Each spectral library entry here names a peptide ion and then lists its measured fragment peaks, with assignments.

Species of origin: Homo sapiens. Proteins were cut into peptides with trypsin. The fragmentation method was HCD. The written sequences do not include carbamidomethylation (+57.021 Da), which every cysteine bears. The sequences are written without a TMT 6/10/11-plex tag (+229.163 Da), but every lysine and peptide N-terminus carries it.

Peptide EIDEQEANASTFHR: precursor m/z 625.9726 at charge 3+
110.071 / 26 imm H
120.081 / 8 imm F
136.076 / 19
158.093 / 19 y1-NH3
175.119 / 68 y1
186.087 / 10 internal-AN
204.134 / 8
230.170 / 55 tag ion
241.083 / 10
301.208 / 10
312.178 / 11 y2
329.239 / 17
359.214 / 22 b1
376.276 / 20
414.292 / 13
428.308 / 46
472.297 / 21 b2
499.380 / 9
527.320 / 17
527.375 / 100
531.289 / 10
560.295 / 11 y4
587.324 / 90 b3
598.393 / 11
617.327 / 13
647.327 / 26 y5
671.427 / 9
688.373 / 13 a4
716.367 / 48 b4
718.364 / 18 y6
733.391 / 13
832.406 / 18 y7
833.409 / 19 y7 M+1
844.427 / 23 b5
903.440 / 13 y8
904.444 / 13 y8 M+1
973.465 / 10 b6
974.470 / 10 b6 M+1
1094.541 / 26
1096.547 / 14
P(correct): 99%

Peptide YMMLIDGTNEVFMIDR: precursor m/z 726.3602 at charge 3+
120.081 / 27 imm F
136.076 / 11 imm Y
158.093 / 7 y1-NH3
159.092 / 5
175.119 / 44 y1
216.098 / 8 internal-TN
217.137 / 6
226.082 / 8 internal-NE-H2O
227.913 / 5
229.119 / 12 internal-ID
230.170 / 30 tag ion
244.094 / 10 internal-NE
248.181 / 6
251.121 / 6 internal-FM-CO
270.108 / 5
273.120 / 13 y2-NH3
279.116 / 8 internal-FM
290.146 / 8 y2
343.163 / 6 internal-NEV
365.239 / 6 a1
386.204 / 8 y3-NH3
393.233 / 22 b1
403.229 / 7 y3
524.274 / 57 b2
534.271 / 18 y4
627.319 / 15 a3
655.315 / 100 b3
681.338 / 41 y5
708.398 / 8
740.402 / 14 a4
768.398 / 88 b4
780.406 / 31 y6
853.488 / 5 a5
881.487 / 18 b5
909.449 / 14 y7
996.511 / 16 b6
1023.492 / 10 y8
1053.534 / 5 b7
1181.561 / 5 y10
1296.587 / 9 y11
P(correct): 99%